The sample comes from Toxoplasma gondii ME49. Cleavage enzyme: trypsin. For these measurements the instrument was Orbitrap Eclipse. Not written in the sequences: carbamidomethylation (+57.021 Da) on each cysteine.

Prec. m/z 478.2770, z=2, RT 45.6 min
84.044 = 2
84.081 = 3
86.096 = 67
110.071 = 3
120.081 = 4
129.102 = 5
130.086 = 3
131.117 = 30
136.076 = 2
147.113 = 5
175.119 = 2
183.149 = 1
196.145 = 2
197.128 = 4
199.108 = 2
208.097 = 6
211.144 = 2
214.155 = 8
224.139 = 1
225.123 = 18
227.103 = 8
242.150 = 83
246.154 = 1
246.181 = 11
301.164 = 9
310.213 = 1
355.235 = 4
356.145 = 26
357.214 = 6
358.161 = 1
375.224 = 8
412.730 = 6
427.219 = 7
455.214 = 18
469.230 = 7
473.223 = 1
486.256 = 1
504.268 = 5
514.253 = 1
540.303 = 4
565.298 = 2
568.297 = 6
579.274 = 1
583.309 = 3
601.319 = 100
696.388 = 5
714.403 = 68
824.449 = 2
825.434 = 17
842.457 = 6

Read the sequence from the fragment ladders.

The precursor, m/z 478.2770 with charge state 2+, has neutral mass 954.539 Da.

y ions in order from the C-terminus, measured from water plus a proton (19.018):
y1 147.113: +128.095 = K
y2 246.181: +99.068 = V
y3 375.224: +129.043 = E
y4 504.268: +129.044 = E
y5 601.319: +97.051 = P
y6 714.403: +113.084 = L/I
y7 842.457: +128.054 = Q
The whole peptide (MH+) lies 113.09 above the last y ion, matching L/I

In the b series, reading runs from the N-terminus and begins at a proton (1.007):
b2 242.150: +241.143 = perhaps L/I + Q (order unknown)
b3 355.235: +113.085 = L/I

Assigned peptide LQIPEEVK, theoretical mass 954.539 Da. Note that the steps do not separate L from I.

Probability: 99%
Ions assigned: y1 at 147.113, y2 at 246.181, y3 at 375.224, y4 at 504.268, y5 at 601.319, y5²⁺ at 301.164, y6 at 714.403, y7 at 842.457, b2 at 242.150, b3 at 355.235, y1-H2O at 129.102, y1-NH3 at 130.086, y3-H2O at 357.214, y4-H2O at 486.256, y5-H2O at 583.309, y6-H2O at 696.388, y7-H2O at 824.449, y7-NH3 at 825.434, y7-H2O²⁺ at 412.730, b2-H2O at 224.139, b2-NH3 at 225.123, a2 at 214.155, internal IP-CO at 183.149, internal PE-CO at 199.108, internal IP at 211.144, internal PE at 227.103, internal PEE at 356.145, internal EEV at 358.161, internal PEEV at 455.214, internal IPEE at 469.230, Imm-E-H2O at 84.044, Imm-K-NH3 at 84.081, Imm-L/I at 86.096